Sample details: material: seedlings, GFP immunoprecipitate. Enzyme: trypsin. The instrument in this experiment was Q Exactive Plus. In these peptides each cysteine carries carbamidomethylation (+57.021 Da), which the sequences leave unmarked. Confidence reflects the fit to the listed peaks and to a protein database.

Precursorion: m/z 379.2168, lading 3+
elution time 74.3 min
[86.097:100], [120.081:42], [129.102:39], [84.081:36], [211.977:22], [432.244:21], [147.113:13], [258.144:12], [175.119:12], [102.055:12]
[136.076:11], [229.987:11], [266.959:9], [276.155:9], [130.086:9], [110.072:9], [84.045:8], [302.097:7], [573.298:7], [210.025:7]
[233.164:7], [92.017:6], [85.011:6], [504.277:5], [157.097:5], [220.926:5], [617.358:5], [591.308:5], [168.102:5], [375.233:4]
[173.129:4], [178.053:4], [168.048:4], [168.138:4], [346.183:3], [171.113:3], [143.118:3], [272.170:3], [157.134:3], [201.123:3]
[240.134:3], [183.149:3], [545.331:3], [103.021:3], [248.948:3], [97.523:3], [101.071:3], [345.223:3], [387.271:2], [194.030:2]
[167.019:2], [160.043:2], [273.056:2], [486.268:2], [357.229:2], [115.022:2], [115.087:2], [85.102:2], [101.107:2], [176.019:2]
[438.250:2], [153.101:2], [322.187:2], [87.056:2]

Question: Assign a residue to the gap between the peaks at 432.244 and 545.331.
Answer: A residue mass of 113.084, that of leucine or isoleucine (L/I), matches the observed gap of 113.087.

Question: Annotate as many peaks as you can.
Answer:
147.113,y1 +K
276.155,y2 +E
432.244,y4 +GV
545.331,y5 +L
375.233,b3 +KFV
504.277,b4 +E
591.308,b5 +S
129.102,y1-H2O
130.086,y1-NH3
258.144,y2-H2O
357.229,b3-H2O
486.268,b4-H2O
573.298,b5-H2O
101.107,a1
143.118,int. LG-CO
157.097,int. GV
171.113,int. LG
173.129,int. SL-CO
201.123,int. SL
84.045,E-H2O immonium
84.081,K-NH3 immonium
86.097,L/I immonium
102.055,E immonium
120.081,F immonium

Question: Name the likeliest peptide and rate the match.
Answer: KFVESLGVEK, probability 99%

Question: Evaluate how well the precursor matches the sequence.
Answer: Expected m/z 379.2168; deviation +0.1 ppm.

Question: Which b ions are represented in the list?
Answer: b3, b4 and b5.

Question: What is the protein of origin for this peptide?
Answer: Ribulose bisphosphate carboxylase/oxygenase activase, chloroplastic (RCA, P10896), residues 359 to 368; the same sequence is also encoded elsewhere (other genes: 1).